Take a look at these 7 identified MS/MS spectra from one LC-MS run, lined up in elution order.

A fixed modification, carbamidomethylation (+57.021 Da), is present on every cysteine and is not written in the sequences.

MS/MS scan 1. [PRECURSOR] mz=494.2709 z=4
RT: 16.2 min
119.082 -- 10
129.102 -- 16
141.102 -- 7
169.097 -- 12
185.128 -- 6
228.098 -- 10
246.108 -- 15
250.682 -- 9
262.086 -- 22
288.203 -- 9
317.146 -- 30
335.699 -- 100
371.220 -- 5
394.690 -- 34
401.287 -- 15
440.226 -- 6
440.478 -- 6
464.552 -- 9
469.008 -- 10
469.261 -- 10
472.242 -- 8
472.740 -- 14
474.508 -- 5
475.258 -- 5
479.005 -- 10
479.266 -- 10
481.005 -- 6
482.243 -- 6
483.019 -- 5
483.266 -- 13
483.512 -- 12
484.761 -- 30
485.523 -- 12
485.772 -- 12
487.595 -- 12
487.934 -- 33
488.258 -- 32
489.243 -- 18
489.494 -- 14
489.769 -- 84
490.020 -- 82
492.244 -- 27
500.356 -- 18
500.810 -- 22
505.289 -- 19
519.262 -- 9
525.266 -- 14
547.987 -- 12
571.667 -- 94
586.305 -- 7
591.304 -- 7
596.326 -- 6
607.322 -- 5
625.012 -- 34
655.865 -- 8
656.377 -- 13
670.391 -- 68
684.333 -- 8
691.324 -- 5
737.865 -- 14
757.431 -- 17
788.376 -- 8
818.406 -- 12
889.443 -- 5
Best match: TCAKPCQKPSTSKVILR
Posterior probability: 99%
Next best: none found
Formula: C83H148N26O25S2; Error: -0.3 ppm
Annotated peaks:
m/z 571.667: y15 3+
m/z 489.769: precursor-H2O 4+
m/z 490.020: precursor-H2O 4+ isotope
m/z 625.012: y16 3+
m/z 492.244: b13 3+
m/z 500.810: y9 2+
m/z 262.086: b2
m/z 505.289: y13 3+
m/z 500.356: y4
m/z 757.431: y13 2+
m/z 401.287: y3
m/z 737.865: b13 2+
m/z 525.266: b14 3+
m/z 547.987: y14 3+
m/z 469.008: y16 4+
m/z 469.261: y16 4+ isotope
m/z 250.682: y4 2+
m/z 288.203: y2

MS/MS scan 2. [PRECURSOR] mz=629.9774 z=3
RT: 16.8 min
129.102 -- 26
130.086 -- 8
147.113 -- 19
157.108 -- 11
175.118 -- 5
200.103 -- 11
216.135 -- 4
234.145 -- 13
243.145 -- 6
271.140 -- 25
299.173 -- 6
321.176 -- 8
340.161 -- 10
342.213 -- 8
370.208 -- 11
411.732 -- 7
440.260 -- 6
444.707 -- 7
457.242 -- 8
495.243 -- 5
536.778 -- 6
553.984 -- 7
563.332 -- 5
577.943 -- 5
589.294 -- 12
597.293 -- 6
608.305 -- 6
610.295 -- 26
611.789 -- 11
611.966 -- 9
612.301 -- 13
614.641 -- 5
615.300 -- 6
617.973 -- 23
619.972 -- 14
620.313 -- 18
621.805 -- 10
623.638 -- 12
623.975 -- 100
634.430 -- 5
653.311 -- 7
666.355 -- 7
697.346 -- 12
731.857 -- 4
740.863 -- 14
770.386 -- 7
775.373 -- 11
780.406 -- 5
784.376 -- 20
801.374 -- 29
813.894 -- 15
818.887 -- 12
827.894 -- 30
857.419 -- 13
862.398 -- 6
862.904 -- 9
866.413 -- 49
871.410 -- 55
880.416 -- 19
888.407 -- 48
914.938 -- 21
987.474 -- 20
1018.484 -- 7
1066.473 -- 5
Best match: RPVSPERYSYGTSSSSK
Posterior probability: 99%
Next best: none found
Formula: C80H126N24O29; Error: -1.0 ppm
Annotated peaks:
m/z 623.975: precursor-H2O 3+
m/z 871.410: b16 2+
m/z 866.413: y16 2+
m/z 827.894: b15 2+
m/z 129.102: y1-H2O
m/z 784.376: b14 2+
m/z 147.113: y1
m/z 740.863: b13 2+
m/z 234.145: y2
m/z 697.346: b12 2+
m/z 818.887: b15-H2O 2+
m/z 775.373: b14-H2O 2+
m/z 611.789: y11 2+
m/z 862.904: b16-NH3 2+
m/z 130.086: y1-NH3
m/z 321.176: y3
m/z 411.732: b7 2+
m/z 653.311: y7
m/z 666.355: b6
m/z 536.778: b9 2+
m/z 862.398: b16-H2O 2+
m/z 440.260: b4
m/z 1066.473: y10
m/z 577.943: y16 3+
m/z 495.243: y5
m/z 731.857: b13-H2O 2+
m/z 216.135: y2-H2O

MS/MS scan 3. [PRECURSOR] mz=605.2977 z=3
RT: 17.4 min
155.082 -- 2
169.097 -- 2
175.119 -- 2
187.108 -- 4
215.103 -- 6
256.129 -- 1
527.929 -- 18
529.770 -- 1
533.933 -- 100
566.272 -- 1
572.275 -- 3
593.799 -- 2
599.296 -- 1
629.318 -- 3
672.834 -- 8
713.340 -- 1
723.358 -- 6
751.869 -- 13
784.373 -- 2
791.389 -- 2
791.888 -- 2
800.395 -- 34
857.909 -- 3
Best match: VDPGTSAQRQGLQEGDR
Posterior probability: 99%
Next best: none found
Formula: C72H120N26O29; Error: -0.1 ppm
Annotated peaks:
m/z 533.933: y15 3+
m/z 800.395: y15 2+
m/z 751.869: y14 2+
m/z 672.834: y12 2+
m/z 723.358: y13 2+
m/z 215.103: b2
m/z 187.108: a2
m/z 572.275: y16 3+
m/z 629.318: y11 2+
m/z 857.909: y16 2+
m/z 593.799: y10 2+
m/z 791.888: y15-NH3 2+
m/z 175.119: y1
m/z 791.389: y15-H2O 2+
m/z 599.296: precursor-H2O 3+
m/z 256.129: int(PGT)
m/z 529.770: y9 2+

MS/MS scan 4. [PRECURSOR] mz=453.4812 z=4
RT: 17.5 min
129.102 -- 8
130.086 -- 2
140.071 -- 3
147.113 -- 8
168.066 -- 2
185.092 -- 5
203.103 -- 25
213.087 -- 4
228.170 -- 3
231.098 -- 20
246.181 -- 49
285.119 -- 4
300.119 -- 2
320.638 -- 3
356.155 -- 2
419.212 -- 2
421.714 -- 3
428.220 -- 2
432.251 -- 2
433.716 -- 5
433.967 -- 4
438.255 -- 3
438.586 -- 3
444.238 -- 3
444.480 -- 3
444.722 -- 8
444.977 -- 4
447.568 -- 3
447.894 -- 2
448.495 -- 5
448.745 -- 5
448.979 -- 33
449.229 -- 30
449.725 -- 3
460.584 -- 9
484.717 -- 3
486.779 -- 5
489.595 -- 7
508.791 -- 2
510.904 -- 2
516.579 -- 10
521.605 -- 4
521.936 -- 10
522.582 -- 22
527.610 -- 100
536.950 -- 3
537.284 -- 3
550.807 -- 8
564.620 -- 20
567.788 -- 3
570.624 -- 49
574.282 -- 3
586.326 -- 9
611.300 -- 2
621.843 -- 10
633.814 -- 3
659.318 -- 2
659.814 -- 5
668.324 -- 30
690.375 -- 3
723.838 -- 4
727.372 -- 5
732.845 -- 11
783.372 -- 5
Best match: TENSHAAQSARIPSDVK
Posterior probability: 99%
Next best: none found
Formula: C74H123N25O28; Error: -0.7 ppm
Annotated peaks:
m/z 527.610: y15 3+
m/z 246.181: y2
m/z 570.624: y16 3+
m/z 448.979: precursor-H2O 4+
m/z 449.229: precursor-NH3 4+
m/z 203.103: a2
m/z 522.582: b15 3+
m/z 231.098: b2
m/z 621.843: y12 2+
m/z 586.326: y11 2+
m/z 460.584: y13 3+
m/z 129.102: y1-H2O
m/z 550.807: y10 2+
m/z 147.113: y1
m/z 489.595: y14 3+
m/z 486.779: y9 2+
m/z 783.372: b15 2+
m/z 185.092: int(PS)
m/z 285.119: b5 2+
m/z 213.087: b2-H2O
m/z 633.814: b12 2+
m/z 228.170: y2-H2O
m/z 320.638: b6 2+
m/z 690.375: y13 2+
m/z 130.086: y1-NH3
m/z 356.155: b7 2+
m/z 300.119: int(PSD)
m/z 428.220: y16 4+

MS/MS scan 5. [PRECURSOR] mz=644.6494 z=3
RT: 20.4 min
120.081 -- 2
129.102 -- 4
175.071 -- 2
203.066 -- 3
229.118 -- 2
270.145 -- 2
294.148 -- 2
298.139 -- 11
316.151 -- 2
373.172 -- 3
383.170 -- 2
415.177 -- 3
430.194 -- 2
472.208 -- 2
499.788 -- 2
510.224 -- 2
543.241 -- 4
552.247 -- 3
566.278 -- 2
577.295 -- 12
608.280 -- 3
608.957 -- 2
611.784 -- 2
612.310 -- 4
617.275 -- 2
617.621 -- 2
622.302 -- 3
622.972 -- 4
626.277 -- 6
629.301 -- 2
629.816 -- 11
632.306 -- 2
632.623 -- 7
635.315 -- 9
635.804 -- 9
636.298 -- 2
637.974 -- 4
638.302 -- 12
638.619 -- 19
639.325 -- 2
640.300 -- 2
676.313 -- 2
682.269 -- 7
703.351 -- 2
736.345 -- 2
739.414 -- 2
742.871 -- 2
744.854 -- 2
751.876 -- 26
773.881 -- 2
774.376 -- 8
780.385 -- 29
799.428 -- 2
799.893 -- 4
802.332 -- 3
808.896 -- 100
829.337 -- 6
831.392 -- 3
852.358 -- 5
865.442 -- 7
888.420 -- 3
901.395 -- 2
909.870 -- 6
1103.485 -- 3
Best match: DSIGGPFPVTSHRCHHK
Posterior probability: 90%
Next best: none found
Formula: C83H126N28O24S; Error: +2.2 ppm
Annotated peaks:
m/z 808.896: y14 2+
m/z 780.385: y13 2+
m/z 751.876: y12 2+
m/z 577.295: y15 3+
m/z 629.816: y10 2+
m/z 298.139: b3-H2O
m/z 865.442: y15 2+
m/z 799.893: y14-H2O 2+
m/z 129.102: y1-H2O
m/z 203.066: b2
m/z 373.172: b4
m/z 742.871: y12-H2O 2+
m/z 175.071: a2
m/z 316.151: b3
m/z 703.351: y11 2+
m/z 120.081: immonium F
m/z 430.194: b5

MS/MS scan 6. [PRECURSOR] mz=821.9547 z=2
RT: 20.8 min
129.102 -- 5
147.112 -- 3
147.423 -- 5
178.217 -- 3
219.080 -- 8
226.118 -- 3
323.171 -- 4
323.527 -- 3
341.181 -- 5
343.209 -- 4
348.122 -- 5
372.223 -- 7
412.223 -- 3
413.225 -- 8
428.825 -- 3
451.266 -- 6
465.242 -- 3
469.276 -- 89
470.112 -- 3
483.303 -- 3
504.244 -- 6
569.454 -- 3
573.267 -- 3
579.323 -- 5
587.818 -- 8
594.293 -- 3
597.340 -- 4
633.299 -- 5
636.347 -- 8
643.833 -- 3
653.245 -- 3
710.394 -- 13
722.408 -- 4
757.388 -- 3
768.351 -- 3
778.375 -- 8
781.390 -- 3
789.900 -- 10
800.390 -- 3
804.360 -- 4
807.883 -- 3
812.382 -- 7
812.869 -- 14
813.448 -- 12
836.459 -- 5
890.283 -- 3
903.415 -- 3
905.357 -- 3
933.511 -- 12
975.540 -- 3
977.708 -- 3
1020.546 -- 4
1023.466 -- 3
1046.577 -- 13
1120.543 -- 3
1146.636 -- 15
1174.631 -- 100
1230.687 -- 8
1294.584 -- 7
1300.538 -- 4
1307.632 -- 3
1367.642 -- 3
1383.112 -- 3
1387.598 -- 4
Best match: GAAGRPLSPPAAQPPQK
Posterior probability: 99%
Next best: none found
Formula: C72H119N23O21; Error: -0.1 ppm
Annotated peaks:
m/z 1174.631: b13
m/z 469.276: y4
m/z 1146.636: a13
m/z 710.394: b8
m/z 1046.577: b12
m/z 933.511: y9
m/z 813.448: precursor-NH3 2+
m/z 413.225: b5
m/z 636.347: b14 2+
m/z 1230.687: y12
m/z 587.818: b13 2+
m/z 372.223: y3
m/z 451.266: y4-H2O
m/z 129.102: y1-H2O
m/z 836.459: y8
m/z 323.171: int(QPP)
m/z 1020.546: y10
m/z 722.408: y14 2+
m/z 597.340: y5
m/z 226.118: int(QP)
m/z 147.112: y1
m/z 975.540: b11
m/z 465.242: int(PPAAQ)

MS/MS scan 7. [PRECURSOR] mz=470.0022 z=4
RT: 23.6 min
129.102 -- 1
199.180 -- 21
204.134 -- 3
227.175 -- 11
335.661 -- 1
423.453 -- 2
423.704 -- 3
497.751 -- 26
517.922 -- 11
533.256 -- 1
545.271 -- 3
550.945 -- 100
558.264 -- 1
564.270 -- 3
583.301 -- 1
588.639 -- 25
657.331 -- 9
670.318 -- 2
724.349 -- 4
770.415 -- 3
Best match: LLVSRQADPNLHEAEGK
Posterior probability: 90%
Next best: none found
Formula: C80H133N25O27; Error: -0.3 ppm
Annotated peaks:
m/z 550.945: y15 3+
m/z 497.751: y9 2+
m/z 588.639: y16 3+
m/z 199.180: a2
m/z 227.175: b2
m/z 517.922: y14 3+
m/z 724.349: y13-NH3 2+
m/z 204.134: y2
m/z 670.318: y6
m/z 533.256: y5
m/z 335.661: y6 2+
m/z 129.102: y1-H2O

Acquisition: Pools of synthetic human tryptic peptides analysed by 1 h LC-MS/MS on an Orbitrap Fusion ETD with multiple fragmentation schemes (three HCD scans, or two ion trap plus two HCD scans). The sample: run type: standard. Peptide fragmentation: HCD. The sample consists of synthetic peptides.